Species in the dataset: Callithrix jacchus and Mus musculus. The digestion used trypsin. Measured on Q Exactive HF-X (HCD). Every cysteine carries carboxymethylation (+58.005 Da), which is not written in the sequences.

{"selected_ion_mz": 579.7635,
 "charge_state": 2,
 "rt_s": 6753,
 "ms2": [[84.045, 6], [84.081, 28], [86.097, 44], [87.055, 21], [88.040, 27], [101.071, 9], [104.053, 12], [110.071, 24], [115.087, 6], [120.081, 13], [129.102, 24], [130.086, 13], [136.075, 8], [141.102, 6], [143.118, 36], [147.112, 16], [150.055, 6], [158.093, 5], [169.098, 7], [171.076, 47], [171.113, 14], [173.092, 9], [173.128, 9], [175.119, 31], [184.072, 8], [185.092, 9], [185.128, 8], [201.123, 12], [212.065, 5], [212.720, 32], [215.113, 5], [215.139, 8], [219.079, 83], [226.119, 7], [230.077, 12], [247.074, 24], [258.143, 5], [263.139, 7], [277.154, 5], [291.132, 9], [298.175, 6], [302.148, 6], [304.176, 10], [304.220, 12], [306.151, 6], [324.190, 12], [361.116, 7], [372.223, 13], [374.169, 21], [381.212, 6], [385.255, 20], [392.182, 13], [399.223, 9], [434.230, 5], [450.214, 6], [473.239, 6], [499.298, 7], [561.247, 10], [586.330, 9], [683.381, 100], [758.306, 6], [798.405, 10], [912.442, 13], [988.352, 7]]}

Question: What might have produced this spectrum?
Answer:
- DMNDPSNPIR (99%)

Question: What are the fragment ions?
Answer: 86.10: immonium L/I, 87.06: immonium N, 88.04: a1, 104.05: immonium M, 158.09: y1-NH3, 175.12: y1, 219.08: a2, 247.07: b2, 361.12: b3, 385.26: y3, 499.30: y4, 586.33: y5, 683.38: y6, 798.41: y7, 912.44: y8

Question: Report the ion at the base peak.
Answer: m/z 683.381: y6, the last 6 residues (PSNPIR), charge 1+.